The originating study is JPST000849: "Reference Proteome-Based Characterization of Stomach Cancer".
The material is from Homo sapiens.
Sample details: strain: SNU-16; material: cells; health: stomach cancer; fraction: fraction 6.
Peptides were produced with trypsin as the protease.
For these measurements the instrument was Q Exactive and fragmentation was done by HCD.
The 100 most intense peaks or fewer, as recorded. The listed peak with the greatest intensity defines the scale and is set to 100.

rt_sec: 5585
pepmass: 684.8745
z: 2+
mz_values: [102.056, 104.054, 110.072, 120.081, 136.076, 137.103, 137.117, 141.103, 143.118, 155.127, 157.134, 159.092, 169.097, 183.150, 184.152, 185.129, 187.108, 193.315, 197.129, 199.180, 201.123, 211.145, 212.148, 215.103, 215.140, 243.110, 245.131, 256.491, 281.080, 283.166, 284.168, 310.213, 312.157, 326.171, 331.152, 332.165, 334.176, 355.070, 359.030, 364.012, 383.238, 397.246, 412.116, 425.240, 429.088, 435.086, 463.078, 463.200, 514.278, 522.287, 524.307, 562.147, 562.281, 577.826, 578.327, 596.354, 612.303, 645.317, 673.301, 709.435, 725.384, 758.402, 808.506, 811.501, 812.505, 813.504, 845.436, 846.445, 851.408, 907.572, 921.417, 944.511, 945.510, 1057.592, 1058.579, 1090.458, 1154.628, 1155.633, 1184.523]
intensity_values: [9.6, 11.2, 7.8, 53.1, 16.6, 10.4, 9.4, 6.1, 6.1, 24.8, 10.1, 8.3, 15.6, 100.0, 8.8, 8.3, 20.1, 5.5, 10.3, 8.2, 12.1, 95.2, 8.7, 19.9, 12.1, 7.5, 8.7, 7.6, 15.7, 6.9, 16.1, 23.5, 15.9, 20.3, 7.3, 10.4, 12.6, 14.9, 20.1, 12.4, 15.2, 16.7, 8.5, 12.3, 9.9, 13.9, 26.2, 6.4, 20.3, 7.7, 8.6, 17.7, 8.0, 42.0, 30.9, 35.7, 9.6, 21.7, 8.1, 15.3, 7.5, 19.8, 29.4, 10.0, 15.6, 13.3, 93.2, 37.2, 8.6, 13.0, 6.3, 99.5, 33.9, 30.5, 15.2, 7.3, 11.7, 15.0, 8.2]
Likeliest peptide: VDPLVSLMMVEK[Label:13C(6)15N(2)]
Probability: 0.99
Modifications: a heavy SILAC label on K12
Chemical formula: C54[13C]6H105N11[15N]2O18S2
Calculated mass: 1367.7284 Da
Explained intensity: 46%
Bond coverage: 10 of 11
Annotation:
155.127	y(1)
284.168	y(2)
383.238	y(3)
514.278	y(4)
645.317	y(5)
758.402	y(6)
845.436	y(7)
944.511	y(8)
1057.592	y(9)
1154.628	y(10)
577.826	y(10)^2
215.103	b(2)
312.157	b(3)
425.240	b(4)
524.307	b(5)
137.117	y(1)-18
187.108	a(2)
397.246	a(4)
310.213	int. PLV
326.171	int. DPL
332.165	int. SLM
102.056	immonium E
104.054	immonium M
578.327	y(10)^2 isotope
846.445	y(7) isotope
945.510	y(8) isotope
1155.633	y(10) isotope